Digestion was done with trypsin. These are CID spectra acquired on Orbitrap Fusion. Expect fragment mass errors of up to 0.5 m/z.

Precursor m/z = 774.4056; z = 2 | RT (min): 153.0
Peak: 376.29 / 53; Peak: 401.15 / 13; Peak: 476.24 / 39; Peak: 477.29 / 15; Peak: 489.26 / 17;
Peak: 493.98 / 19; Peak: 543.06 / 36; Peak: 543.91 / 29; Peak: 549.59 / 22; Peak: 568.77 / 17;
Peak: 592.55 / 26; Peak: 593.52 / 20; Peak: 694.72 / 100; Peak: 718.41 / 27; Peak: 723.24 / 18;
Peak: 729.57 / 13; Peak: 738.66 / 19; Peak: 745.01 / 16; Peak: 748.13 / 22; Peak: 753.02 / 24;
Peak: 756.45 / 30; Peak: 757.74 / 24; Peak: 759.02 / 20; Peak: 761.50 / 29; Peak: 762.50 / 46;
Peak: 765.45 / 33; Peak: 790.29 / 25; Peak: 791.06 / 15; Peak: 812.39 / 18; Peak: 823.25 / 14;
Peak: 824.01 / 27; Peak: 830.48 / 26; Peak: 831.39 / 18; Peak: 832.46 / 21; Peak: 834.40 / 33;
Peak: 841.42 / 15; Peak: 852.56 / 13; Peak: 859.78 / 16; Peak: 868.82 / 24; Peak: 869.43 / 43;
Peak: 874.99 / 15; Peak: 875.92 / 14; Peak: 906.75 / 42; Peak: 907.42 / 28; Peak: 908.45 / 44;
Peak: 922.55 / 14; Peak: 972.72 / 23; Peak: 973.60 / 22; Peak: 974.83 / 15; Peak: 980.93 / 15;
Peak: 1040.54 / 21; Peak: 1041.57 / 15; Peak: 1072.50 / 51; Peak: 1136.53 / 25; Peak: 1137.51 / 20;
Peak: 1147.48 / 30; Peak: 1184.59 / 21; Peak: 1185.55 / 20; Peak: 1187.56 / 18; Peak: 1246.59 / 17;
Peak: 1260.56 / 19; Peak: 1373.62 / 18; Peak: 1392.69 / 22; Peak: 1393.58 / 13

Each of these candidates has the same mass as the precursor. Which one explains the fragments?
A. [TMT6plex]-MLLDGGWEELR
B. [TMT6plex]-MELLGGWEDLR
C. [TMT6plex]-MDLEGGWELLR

C
Ion types: b and y; matched: 4 for A, 6 for B and 10 for C.

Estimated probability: 99%
Explained peaks:
401.15 → y3+
830.48 → y7+
1072.50 → y9+
1187.56 → y10+
476.24 → b2+
718.41 → b4+
832.46 → b6+
1147.48 → b8+
1260.56 → b9+
1373.62 → b10+
756.45 → y6-NH3+
765.45 → parent-H2O++
477.29 → b2+ iso1
831.39 → y7+ iso1